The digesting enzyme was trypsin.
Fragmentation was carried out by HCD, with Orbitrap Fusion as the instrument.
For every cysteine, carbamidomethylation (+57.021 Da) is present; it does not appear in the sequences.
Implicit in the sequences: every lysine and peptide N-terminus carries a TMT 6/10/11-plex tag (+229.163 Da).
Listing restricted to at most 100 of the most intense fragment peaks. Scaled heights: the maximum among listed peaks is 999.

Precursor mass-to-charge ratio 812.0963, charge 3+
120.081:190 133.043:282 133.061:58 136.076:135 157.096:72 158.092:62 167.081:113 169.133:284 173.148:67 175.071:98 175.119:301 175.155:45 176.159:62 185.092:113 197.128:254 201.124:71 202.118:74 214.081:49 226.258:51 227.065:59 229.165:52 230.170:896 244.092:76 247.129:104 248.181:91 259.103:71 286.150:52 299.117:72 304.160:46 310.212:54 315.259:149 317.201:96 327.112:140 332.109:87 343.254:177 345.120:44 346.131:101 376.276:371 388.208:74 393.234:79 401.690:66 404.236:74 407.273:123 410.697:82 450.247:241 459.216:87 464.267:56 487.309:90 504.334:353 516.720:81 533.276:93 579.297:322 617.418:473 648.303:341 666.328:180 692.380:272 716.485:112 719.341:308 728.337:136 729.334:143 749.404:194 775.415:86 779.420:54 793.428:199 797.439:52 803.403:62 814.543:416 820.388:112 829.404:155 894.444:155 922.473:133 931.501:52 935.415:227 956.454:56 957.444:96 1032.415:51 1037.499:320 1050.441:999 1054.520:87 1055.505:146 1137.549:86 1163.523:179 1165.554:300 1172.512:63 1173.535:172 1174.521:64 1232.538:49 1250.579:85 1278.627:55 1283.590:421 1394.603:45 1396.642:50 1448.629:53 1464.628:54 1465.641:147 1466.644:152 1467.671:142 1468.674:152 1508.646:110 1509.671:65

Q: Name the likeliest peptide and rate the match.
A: SSEDATDDISSGNIPVLQK
How sure: 0.99

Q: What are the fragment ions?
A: {"230.170": "cleaved tag", "259.103": "internal SGN", "310.212": "internal IPV", "317.201": "b1+", "332.109": "internal SED", "376.276": "y1+", "404.236": "b2+", "407.273": "y5++", "487.309": "y2-NH3+", "504.334": "y2+", "533.276": "b3+", "617.418": "y3+", "648.303": "b4+", "716.485": "y4+", "719.341": "b5+", "820.388": "b6+", "935.415": "b7+", "1050.441": "b8+", "1163.523": "b9+", "1232.538": "b10-H2O+", "1394.603": "b12+", "1508.646": "b13+"}